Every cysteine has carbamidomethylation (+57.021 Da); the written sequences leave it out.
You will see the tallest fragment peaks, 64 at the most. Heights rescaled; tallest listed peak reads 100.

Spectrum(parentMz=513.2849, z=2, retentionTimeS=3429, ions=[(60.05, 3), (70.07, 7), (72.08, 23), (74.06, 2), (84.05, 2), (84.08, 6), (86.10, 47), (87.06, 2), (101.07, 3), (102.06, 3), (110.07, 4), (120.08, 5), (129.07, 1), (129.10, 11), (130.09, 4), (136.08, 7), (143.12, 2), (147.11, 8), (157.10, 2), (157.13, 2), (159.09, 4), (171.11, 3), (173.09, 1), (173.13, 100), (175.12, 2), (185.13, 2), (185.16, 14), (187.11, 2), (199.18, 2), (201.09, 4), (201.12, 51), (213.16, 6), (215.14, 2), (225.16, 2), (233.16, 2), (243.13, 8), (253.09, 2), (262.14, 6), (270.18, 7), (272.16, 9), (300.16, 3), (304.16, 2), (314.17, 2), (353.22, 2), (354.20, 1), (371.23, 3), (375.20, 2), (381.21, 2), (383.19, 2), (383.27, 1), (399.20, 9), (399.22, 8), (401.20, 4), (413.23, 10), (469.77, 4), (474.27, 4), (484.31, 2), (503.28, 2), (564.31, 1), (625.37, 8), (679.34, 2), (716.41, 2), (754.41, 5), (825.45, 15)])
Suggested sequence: SLAELLHDK
Chance of being right: 0.99
Mods: none
Monoisotopic mass: 1024.5553 Da
Mass error: -0.1 ppm
Source protein: Oxysterol binding protein (CNAG_06594, J9VTG0)
Location: 378-386
Protein's organism: Cryptococcus neoformans
Precursor neutral mass: 1024.555 Da
Order not fixed by the main ion series: none
Assignments:
  60.05 a1
  84.05 imm E-18
  84.08 imm K-17
  86.10 imm L/I
  102.06 imm E
  110.07 imm H
  129.10 y1-18
  130.09 y1-17
  147.11 y1
  157.13 int. LA-28
  173.09 int. AE-28
  173.13 a2
  185.13 int. LA
  201.09 int. AE
  201.12 b2
  215.14 int. EL-28
  243.13 int. EL
  253.09 int. HD
  262.14 y2
  272.16 b3
  314.17 int. LAE
  383.19 b4-18
  399.20 y3
  401.20 b4
  413.23 y7^2
  469.77 y8^2
  625.37 y5
  754.41 y6
  825.45 y7

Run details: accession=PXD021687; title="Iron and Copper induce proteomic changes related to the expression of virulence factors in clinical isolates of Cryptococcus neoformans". Sample: Cryptococcus neoformans VNI. Conditions of this sample: strain: clinical isolate 2807 (VNI); material: cytoplasmic protein extract of yeast cells; medium: minimal medium. Digestion: trypsin. The measurements were made on Q Exactive HF.